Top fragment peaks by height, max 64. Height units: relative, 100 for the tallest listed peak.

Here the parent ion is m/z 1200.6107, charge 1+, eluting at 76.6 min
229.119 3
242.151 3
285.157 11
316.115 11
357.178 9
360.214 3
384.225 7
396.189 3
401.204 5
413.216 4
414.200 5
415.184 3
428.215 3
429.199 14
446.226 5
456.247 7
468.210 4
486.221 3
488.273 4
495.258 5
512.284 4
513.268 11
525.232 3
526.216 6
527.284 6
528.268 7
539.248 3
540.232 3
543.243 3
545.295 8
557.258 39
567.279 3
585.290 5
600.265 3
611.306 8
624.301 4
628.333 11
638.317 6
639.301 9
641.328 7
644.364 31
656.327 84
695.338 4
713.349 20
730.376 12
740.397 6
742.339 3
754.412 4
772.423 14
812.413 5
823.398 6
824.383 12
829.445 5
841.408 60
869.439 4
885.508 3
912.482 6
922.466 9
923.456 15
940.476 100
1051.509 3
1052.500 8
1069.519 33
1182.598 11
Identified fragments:
mz,ion
360.214,y3 +VEL
488.273,y4 +Q
545.295,y5 +G
644.364,y6 +V
772.423,y7 +Q
885.508,y8 +L
316.115,b3 +AED
429.199,b4 +L
557.258,b5 +Q
656.327,b6 +V
713.349,b7 +G
841.408,b8 +Q
940.476,b9 +V
1069.519,b10 +E
527.284,y5-H2O
528.268,y5-NH3
754.412,y7-H2O
539.248,b5-H2O
540.232,b5-NH3
638.317,b6-H2O
639.301,b6-NH3
695.338,b7-H2O
823.398,b8-H2O
824.383,b8-NH3
922.466,b9-H2O
923.456,b9-NH3
1051.509,b10-H2O
1052.500,b10-NH3
401.204,a4
628.333,a6
912.482,a9
1182.598,p-H2O
229.119,internal DL
242.151,internal LQ
285.157,internal QVG
357.178,internal DLQ
384.225,internal VGQV
413.216,internal QVGQ
414.200,internal GQVE
456.247,internal DLQV
486.221,internal EDLQ
Top hit: AEDLQVGQVEL
Probability correct: 0.99
Competing matches: none in contention
Modified residues: none
Molecular formula: C51H85N13O20
Calculated monoisotopic mass: 1199.6034 Da
Explained intensity: 84%
Bonds covered: 8 of 10
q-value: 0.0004
Source protein: Insulin (INS, P01308)
Taxon: Homo sapiens
Order not fixed by the main ion series: A1-D3

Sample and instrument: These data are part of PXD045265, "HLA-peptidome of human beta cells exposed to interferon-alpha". Taxon: Homo sapiens. There was no protease digestion in this experiment. Acquisition instrument: Q Exactive HF.